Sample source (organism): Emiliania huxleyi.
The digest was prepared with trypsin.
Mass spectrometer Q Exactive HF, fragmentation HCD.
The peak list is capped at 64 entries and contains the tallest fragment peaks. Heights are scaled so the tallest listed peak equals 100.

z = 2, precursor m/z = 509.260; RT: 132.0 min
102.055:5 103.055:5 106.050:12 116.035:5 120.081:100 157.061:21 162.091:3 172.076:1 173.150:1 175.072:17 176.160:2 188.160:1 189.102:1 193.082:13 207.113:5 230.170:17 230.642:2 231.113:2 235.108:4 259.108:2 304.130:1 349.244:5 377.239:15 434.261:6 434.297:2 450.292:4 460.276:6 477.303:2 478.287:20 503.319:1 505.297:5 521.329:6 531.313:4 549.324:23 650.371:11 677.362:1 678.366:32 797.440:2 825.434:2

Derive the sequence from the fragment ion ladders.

The 2+ precursor ion, m/z 509.260, has neutral mass 1016.505 Da.

b series from the N-terminal end, starting value H+ (1.007):
b1 377.239: +376.232 = F with the terminal +229.16
b2 478.287: +101.048 = T
b3 549.324: +71.037 = A
b4 678.366: +129.042 = E
b5 825.434: +147.068 = F
MH+ minus water minus the last b ion: 174.07 = possibly S + S

Sequence with mass gaps: (+229.16)-FTAEF[gap 174.07].

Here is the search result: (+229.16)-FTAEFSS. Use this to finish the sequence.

174.07: SS, 174.064 by calculation
The whole peptide comes to 1016.502 Da, against 1016.505 measured.

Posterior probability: 99%
Explained peaks:
m/z 102.055: E immonium
m/z 106.050: y1+
m/z 120.081: F immonium
m/z 175.072: y2-H2O+
m/z 193.082: y2+
m/z 207.113: internal FS-CO
m/z 230.170: tag ion
m/z 235.108: internal FS
m/z 349.244: a1+
m/z 377.239: b1+
m/z 450.292: a2+
m/z 460.276: b2-H2O+
m/z 478.287: b2+
m/z 521.329: a3+
m/z 531.313: b3-H2O+
m/z 549.324: b3+
m/z 650.371: a4+
m/z 678.366: b4+
m/z 797.440: a5+
m/z 825.434: b5+